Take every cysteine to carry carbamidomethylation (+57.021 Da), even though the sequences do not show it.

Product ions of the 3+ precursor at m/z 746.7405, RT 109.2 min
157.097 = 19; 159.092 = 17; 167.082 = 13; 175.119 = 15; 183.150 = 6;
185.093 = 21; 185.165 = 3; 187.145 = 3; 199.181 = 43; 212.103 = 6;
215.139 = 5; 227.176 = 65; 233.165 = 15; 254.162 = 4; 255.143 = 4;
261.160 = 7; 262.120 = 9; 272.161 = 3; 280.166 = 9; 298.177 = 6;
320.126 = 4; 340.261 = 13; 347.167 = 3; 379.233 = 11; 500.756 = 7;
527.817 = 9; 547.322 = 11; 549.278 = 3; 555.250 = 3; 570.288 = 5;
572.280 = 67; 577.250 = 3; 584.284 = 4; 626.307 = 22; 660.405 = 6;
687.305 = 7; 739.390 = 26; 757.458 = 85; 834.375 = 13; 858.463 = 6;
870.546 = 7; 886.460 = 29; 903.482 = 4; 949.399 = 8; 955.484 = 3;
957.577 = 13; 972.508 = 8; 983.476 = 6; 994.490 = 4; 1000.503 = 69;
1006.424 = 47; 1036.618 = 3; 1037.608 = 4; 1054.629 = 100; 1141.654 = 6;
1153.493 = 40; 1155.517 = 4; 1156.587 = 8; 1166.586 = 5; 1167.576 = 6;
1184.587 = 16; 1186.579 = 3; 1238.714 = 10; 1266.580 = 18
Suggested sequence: RPWADIFNPSPSLPISAITR, 99%
Modified residues: none
Chemical formula: C103H160N28O28
Calculated mass: 2237.1957 Da
Explained intensity: 62%
Cleavages seen: 13 of 19
Protein match: Myofilin variant A (778476, A0A8R2C704)
Neutral mass: 2237.200 Da
Stretches of unproven order: R1-P2, W3-D5, S16-T19
Annotated peaks: internal PS-CO (157.097) | imm. W (159.092) | internal PS-H2O (167.082) | y1+ (175.119) | internal PS (185.093) | internal IT-CO (187.145) | internal NP (212.103) | internal IT (215.139) | internal IF-CO (233.165) | b2+ (254.162) | internal IF (261.160) | internal FN (262.120) | internal ISA (272.161) | internal PSL-H2O (280.166) | internal PSL (298.177) | y7++ (379.233) | b8++ (500.756) | y10++ (527.817) | y5+ (547.322) | b9++ (549.278) | b10-NH3++ (584.284) | b5+ (626.307) | y6+ (660.405) | b6+ (739.390) | y7+ (757.458) | a7+ (858.463) | y8+ (870.546) | b7+ (886.460) | y9+ (957.577) | a8+ (972.508) | b8-NH3+ (983.476) | b8+ (1000.503) | y10-H2O+ (1036.618) | y10-NH3+ (1037.608) | y10+ (1054.629) | y11+ (1141.654) | a10+ (1156.587) | b10-H2O+ (1166.586) | b10+ (1184.587) | y12+ (1238.714)
Likely also present: LLLFGDFDPQGDR, 2+, precursor 746.88. Ions: b2+ (227.176) | b3+ (340.261) | y3+ (347.167) | y5+ (572.280) | y6+ (687.305) | y7+ (834.375) | y8+ (949.399) | y9+ (1006.424) | y10+ (1153.493) | y11+ (1266.580)

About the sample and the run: Sample organism: Bombyx mori. Conditions of this sample: material: whole animal; time: pupa, day 3 post-pupation; stage: pupa. Protease for the digest: trypsin. Acquisition: HCD on Orbitrap Exploris 480.